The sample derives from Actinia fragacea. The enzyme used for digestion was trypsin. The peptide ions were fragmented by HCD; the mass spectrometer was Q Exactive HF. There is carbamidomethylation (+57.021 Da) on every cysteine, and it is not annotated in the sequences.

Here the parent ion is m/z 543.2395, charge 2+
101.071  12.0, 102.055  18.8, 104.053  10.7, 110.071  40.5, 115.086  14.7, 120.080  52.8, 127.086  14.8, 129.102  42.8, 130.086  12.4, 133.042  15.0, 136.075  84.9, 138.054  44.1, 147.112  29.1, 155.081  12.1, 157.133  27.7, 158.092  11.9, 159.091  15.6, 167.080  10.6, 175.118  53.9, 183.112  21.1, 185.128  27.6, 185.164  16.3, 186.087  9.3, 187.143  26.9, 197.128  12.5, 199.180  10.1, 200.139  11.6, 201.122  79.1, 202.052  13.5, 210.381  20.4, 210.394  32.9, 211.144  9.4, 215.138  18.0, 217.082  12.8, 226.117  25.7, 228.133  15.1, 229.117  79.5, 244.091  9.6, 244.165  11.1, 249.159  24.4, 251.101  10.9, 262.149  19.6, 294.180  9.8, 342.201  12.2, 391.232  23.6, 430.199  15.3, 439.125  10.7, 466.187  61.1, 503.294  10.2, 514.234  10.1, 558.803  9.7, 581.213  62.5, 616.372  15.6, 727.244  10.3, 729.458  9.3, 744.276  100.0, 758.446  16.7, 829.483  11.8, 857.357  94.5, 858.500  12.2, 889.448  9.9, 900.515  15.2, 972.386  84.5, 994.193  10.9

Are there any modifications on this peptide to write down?
None to report.

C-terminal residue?
Arginine (R).

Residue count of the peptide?
Number of residues: 8.

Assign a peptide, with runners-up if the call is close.
1. IDLYDCMR: near certain

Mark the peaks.
  744.276 y(5)
  857.357 y(6)
  136.075 Imm-Y
  972.386 y(7)
  229.117 b(2)
  201.122 a(2)
  581.213 y(4)
  466.187 y(3)
  175.118 y(1)
  133.042 Imm-C(cam)
  342.201 b(3)
  158.092 y(1)-NH3
  439.125 internal YDC
  104.053 Imm-M
  727.244 y(5)-NH3

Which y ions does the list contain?
y1, y3, y4, y5, y6 and y7.

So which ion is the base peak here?
Peak m/z 744.276 -> y(5): the last 5 residues (YDCMR), charge 1+.